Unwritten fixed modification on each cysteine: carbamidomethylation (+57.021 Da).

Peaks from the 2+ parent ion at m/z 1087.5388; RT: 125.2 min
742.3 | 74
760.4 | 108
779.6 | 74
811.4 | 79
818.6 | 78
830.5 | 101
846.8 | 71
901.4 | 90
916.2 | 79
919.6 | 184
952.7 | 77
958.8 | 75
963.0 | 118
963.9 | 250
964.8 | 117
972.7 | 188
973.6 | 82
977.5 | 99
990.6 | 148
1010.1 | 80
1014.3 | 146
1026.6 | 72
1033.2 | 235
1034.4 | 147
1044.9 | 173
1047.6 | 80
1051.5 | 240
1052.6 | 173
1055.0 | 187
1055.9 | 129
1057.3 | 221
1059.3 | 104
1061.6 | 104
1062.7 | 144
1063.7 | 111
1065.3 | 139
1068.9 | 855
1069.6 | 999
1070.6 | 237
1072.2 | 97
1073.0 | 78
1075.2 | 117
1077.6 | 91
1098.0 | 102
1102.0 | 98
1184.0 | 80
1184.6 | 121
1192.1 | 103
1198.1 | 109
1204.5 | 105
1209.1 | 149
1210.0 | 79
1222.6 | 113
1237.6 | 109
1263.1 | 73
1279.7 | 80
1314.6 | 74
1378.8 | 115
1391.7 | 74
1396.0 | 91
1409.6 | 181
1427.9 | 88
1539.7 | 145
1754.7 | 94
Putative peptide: STVETFISSMTATADVLAMAK
Confidence in the match: probable, 90%
Other contenders: none found
Molecular formula: C93H156N22O33S2
Calculated mass: 2173.0647 Da
Backbone bonds with an ion: 6 of 20
Protein match: Cytochrome b-c1 complex subunit Rieske, mitochondrial (RIP1, P08067)
Position in protein: 73-93
Organism: Saccharomyces cerevisiae
Precursor neutral mass: 2173.063 Da
Order not shown by the fragments: S1-S9, M10-T11, D15-L17, A18-K21
Peaks accounted for:
- 760.4: b7-H2O
- 818.6: y8
- 919.6: y9
- 952.7: b9
- 972.7: y10-H2O
- 973.6: y10-H2O M+1
- 990.6: y10
- 1184.6: b11
- 1222.6: y12
- 1237.6: b12-H2O
- 1378.8: y14-H2O
- 1409.6: b14-H2O
- 1427.9: b14
- 1754.7: b17

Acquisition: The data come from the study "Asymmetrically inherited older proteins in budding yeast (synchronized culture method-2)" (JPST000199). Origin (species): Saccharomyces cerevisiae. Conditions of this sample: run type: fraction series; material: mother cells; time: one synchronized cell cycle from virgin G1 cells; fraction: 5. Proteins were proteolysed with trypsin. The peptides were measured on LTQ Orbitrap. Fragment masses are of low resolution, good to about 0.5 m/z.